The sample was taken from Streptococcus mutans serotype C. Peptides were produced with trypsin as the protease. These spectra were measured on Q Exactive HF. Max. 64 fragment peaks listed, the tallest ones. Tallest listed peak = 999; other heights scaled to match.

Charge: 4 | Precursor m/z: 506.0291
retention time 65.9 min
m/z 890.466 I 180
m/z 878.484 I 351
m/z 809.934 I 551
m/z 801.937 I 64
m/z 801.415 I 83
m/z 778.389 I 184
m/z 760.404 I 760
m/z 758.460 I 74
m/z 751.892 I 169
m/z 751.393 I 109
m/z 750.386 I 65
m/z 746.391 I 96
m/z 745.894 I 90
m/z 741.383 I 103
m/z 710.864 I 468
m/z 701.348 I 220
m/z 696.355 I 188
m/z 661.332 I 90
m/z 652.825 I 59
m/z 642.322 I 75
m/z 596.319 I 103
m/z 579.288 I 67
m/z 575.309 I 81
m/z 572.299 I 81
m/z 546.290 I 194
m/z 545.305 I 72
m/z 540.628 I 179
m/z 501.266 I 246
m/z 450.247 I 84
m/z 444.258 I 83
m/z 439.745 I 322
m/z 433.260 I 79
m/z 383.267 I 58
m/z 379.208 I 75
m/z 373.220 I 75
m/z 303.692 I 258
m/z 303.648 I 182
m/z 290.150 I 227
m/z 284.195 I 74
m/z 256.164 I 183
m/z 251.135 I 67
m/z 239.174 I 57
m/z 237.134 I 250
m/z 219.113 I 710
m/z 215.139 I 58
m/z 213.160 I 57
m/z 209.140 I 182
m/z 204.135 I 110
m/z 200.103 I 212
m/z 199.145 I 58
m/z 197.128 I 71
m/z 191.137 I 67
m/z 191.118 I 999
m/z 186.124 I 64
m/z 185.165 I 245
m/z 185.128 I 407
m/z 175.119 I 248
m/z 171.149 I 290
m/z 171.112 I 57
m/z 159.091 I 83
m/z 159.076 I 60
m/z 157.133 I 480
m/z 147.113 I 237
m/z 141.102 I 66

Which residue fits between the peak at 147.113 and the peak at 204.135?
Gap: 57.022 | Match: glycine (G) | Residue mass: 57.021

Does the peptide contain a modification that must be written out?
Yes (deamidation on N11).

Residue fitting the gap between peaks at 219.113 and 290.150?
The separation is 71.037, consistent with alanine (A) at residue mass 71.037.

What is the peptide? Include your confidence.
FAALVVVGDRN[Deamidated]GRVGFGTGK (very high, 99%)

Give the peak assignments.
| m/z | ion |
|---|---|
| 147.113 | y1 |
| 157.133 | int. AL-CO |
| 159.076 | int. GT |
| 171.149 | int. VV-CO |
| 185.128 | int. AL |
| 185.165 | int. LV-CO |
| 186.124 | y2-H2O |
| 191.118 | a2 |
| 199.145 | int. VV |
| 204.135 | y2 |
| 213.160 | int. LV |
| 219.113 | b2 |
| 256.164 | int. AAL |
| 284.195 | int. ALV |
| 290.150 | b3 |
| 383.267 | int. ALVV |
| 439.745 | y9^2 |
| 575.309 | y11^2 |
| 652.825 | y13-NH3^2 |
| 661.332 | y13^2 |
| 710.864 | y14^2 |
| 751.393 | y15-H2O^2 |
| 751.892 | y15-NH3^2 |
| 760.404 | y15^2 |
| 801.415 | y16-NH3^2 |
| 809.934 | y16^2 |
| 878.484 | y9 |

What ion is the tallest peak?
m/z: 191.118 | Ion: a2 | Description: the first 2 residues (FA), charge 1+, minus CO